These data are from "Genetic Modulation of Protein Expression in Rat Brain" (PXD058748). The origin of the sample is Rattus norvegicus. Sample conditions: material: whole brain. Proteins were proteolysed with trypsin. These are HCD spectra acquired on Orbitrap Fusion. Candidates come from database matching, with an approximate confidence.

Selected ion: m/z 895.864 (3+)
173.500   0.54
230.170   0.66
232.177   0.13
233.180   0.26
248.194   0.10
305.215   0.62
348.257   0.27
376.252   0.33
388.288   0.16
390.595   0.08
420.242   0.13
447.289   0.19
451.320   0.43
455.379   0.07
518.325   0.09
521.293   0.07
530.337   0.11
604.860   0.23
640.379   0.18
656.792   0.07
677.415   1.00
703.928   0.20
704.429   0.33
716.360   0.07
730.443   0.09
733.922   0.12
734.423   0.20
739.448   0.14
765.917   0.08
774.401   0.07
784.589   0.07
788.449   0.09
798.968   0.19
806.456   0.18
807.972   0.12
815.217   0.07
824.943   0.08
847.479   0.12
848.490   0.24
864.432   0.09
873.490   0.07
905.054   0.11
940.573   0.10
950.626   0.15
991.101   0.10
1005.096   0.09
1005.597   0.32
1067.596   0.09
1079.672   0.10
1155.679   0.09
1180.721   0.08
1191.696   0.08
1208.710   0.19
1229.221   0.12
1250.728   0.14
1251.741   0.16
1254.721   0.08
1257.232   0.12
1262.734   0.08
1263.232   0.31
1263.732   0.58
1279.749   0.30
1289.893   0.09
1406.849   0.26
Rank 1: (tmtpro)-AAAK(tmtpro)EEAPK(tmtpro)AEPEK(tmtpro) 0.99
Mods: a TMTpro tag on the N-terminus, a TMTpro tag on K4, a TMTpro tag on K9 and a TMTpro tag on K14
Calculated monoisotopic mass: 2684.5855 Da
Explained intensity: 49%
Bond coverage: 11 of 13
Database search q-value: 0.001
From protein: Brain acid soluble protein 1 (Basp1, Q05175)
Position in protein: 77-90
Species: Rattus norvegicus
Precursor neutral mass: 2684.570 Da
Annotation:
173.500   0.54 (unassigned)
230.170   0.66 (unassigned)
232.177   0.13 (unassigned)
233.180   0.26 (unassigned)
248.194   0.10 (unassigned)
305.215   0.62 (cleaved tag)
348.257   0.27 (a1)
376.252   0.33 (b1)
388.288   0.16 (unassigned)
390.595   0.08 (unassigned)
420.242   0.13 (unassigned)
447.289   0.19 (b2)
451.320   0.43 (y1)
455.379   0.07 (unassigned)
518.325   0.09 (b3)
521.293   0.07 (unassigned)
530.337   0.11 (unassigned)
604.860   0.23 (b6 2+)
640.379   0.18 (b7 2+)
656.792   0.07 (unassigned)
677.415   1.00 (y3)
703.928   0.20 (y7 2+)
704.429   0.33 (int(AAK(tmtpro)E))
716.360   0.07 (unassigned)
730.443   0.09 (y8-H2O 2+)
733.922   0.12 (unassigned)
734.423   0.20 (unassigned)
739.448   0.14 (y8 2+)
765.917   0.08 (unassigned)
774.401   0.07 (unassigned)
784.589   0.07 (unassigned)
788.449   0.09 (y4-H2O)
798.968   0.19 (unassigned)
806.456   0.18 (y4)
807.972   0.12 (unassigned)
815.217   0.07 (unassigned)
824.943   0.08 (unassigned)
847.479   0.12 (unassigned)
848.490   0.24 (unassigned)
864.432   0.09 (unassigned)
873.490   0.07 (unassigned)
905.054   0.11 (b9 2+)
940.573   0.10 (b10 2+)
950.626   0.15 (b4)
991.101   0.10 (unassigned)
1005.096   0.09 (b11 2+)
1005.597   0.32 (unassigned)
1067.596   0.09 (unassigned)
1079.672   0.10 (b5)
1155.679   0.09 (y13 2+)
1180.721   0.08 (a6)
1191.696   0.08 (b6-NH3)
1208.710   0.19 (b6)
1229.221   0.12 (unassigned)
1250.728   0.14 (unassigned)
1251.741   0.16 (unassigned)
1254.721   0.08 (unassigned)
1257.232   0.12 (unassigned)
1262.734   0.08 (b7-NH3)
1263.232   0.31 (unassigned)
1263.732   0.58 (unassigned)
1279.749   0.30 (b7)
1289.893   0.09 (unassigned)
1406.849   0.26 (y7)